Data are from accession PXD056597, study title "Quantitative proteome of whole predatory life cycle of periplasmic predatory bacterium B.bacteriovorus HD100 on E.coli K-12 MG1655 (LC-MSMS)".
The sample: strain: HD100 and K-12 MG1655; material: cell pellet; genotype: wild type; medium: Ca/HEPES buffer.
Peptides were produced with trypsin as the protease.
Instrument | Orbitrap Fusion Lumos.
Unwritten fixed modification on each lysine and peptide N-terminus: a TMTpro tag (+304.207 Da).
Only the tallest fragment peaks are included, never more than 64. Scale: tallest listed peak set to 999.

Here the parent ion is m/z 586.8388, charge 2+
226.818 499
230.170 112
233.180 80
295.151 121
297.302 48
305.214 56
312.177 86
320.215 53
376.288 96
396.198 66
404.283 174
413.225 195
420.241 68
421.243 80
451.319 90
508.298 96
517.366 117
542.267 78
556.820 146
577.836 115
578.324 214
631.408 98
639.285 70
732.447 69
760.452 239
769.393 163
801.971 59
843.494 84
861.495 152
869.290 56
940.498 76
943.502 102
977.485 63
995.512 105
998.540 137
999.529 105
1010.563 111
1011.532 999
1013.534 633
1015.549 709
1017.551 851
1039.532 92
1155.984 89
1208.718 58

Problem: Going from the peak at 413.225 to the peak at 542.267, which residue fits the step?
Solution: The match is glutamate (E): gap 129.042, residue mass 129.043.

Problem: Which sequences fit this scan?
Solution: VLNETHR (near certain, 99%)

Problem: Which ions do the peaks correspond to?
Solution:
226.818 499 ?
230.170 112 ?
233.180 80 ?
295.151 121 y2-NH3
297.302 48 ?
305.214 56 cleaved tag
312.177 86 y2
320.215 53 ?
376.288 96 a1
396.198 66 y3-NH3
404.283 174 b1
413.225 195 y3
420.241 68 ?
421.243 80 ?
451.319 90 ?
508.298 96 ?
517.366 117 b2
542.267 78 y4
556.820 146 ?
577.836 115 parent-H2O^2
578.324 214 parent-NH3^2
631.408 98 b3
639.285 70 y5-NH3
732.447 69 ?
760.452 239 b4
769.393 163 y6
801.971 59 ?
843.494 84 b5-H2O
861.495 152 b5
869.290 56 ?
940.498 76 ?
943.502 102 ?
977.485 63 ?
995.512 105 ?
998.540 137 ?
999.529 105 ?
1010.563 111 ?
1011.532 999 ?
1013.534 633 ?
1015.549 709 ?
1017.551 851 ?
1039.532 92 ?
1155.984 89 ?
1208.718 58 ?

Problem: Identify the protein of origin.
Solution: Soluble lytic murein transglycosylase (Bd1285, Q6MNH0), residues 339 to 345.

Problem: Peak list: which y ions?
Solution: y2, y3, y4 and y6.